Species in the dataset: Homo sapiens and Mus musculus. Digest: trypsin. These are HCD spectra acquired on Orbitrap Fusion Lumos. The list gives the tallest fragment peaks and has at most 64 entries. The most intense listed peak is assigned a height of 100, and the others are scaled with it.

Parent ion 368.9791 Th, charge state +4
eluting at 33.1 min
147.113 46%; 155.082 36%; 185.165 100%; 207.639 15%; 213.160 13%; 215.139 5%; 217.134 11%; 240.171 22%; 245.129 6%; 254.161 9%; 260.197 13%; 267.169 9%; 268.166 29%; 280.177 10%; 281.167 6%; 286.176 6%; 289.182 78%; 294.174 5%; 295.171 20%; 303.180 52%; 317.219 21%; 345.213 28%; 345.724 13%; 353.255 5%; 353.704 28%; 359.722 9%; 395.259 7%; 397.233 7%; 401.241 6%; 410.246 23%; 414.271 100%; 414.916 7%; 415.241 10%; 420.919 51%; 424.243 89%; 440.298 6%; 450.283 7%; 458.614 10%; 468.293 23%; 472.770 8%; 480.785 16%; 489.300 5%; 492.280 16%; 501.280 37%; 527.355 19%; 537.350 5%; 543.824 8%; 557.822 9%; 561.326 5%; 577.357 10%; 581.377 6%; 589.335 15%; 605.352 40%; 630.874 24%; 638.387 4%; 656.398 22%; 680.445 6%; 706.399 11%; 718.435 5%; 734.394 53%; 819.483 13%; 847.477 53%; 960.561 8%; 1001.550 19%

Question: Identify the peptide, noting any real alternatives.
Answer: VIPRLTHELPGIK
Match probability: 99%

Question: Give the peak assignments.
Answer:
- y1, 147.113
- a2, 185.165
- y4^2+, 207.639
- b2, 213.160
- y2, 260.197
- internal-LPG, 268.166
- y3, 317.219
- y7^2+, 397.233
- y4, 414.271
- y11^3+, 420.919
- y12^3+, 458.614
- internal-PRLT, 468.293
- y5, 527.355
- internal-PRLTH, 605.352
- y11^2+, 630.874
- y6-H2O, 638.387
- y6, 656.398
- b6, 680.445
- internal-PRLTHE, 734.394

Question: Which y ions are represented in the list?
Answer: y1, y2, y3, y4, y5, y6, y7, y11 and y12.

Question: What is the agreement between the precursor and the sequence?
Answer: Error -0.1 ppm vs. calculated m/z 368.9791.

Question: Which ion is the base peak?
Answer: At m/z 185.165 the ion is a2, which denotes the first 2 residues (VI), charge 1+, minus CO.